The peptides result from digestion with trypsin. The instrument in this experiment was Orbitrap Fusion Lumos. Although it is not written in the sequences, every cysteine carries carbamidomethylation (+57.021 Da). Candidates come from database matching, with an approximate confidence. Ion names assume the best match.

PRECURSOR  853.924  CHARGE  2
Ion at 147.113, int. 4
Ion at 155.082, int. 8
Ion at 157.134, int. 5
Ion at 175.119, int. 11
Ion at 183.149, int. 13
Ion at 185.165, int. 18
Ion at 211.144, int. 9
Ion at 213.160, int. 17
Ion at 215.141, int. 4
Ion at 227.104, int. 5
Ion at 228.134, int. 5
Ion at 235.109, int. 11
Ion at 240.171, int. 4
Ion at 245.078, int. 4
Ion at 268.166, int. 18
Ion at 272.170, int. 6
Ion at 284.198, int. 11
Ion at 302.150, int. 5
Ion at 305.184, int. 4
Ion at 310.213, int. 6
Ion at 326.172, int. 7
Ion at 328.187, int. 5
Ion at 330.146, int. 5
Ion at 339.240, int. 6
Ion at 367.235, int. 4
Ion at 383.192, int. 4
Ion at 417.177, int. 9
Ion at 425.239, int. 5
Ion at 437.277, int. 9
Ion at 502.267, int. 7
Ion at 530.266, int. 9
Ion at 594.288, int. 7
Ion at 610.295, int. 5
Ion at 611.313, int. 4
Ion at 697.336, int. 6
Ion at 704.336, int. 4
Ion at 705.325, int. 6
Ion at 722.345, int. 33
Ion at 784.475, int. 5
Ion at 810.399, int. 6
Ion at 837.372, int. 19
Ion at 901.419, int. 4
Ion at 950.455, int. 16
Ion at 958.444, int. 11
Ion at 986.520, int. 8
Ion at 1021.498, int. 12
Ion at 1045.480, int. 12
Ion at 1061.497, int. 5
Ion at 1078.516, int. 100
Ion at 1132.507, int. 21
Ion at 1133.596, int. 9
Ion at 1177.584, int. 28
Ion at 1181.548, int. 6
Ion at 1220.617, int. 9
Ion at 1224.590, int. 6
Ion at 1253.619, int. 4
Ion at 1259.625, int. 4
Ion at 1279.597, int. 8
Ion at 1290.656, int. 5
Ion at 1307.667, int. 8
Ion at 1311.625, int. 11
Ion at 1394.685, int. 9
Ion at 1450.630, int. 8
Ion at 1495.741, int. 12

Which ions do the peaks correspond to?
  175.119 y1 +R
  594.288 y6
  722.345 y7 +Q
  837.372 y8 +D
  950.455 y9 +I
  1021.498 y10 +A
  1078.516 y11 +G
  1177.584 y12 +V
  1290.656 y13 +L
  417.177 b4
  530.266 b5 +L
  704.336 y7-H2O
  705.325 y7-NH3
  1061.497 y11-NH3
  611.313 b6-H2O
  1253.619 b13-H2O
  235.109 a2
  502.267 a5
  155.082 internal GP
  183.149 internal PL-CO
  185.165 internal LV-CO
  211.144 internal PL
  213.160 internal LV
  228.134 internal VGA
  268.166 internal GPL
  302.150 internal FGP
  310.213 internal PLV
  367.235 internal GPLV

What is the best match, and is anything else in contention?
{"DFGPLVGAIDQGTSSSR": "very high, 99%"}

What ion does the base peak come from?
m/z 1078.516, ion y11, the last 11 residues (GAIDQGTSSSR), charge 1+.

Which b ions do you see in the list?
b4 and b5.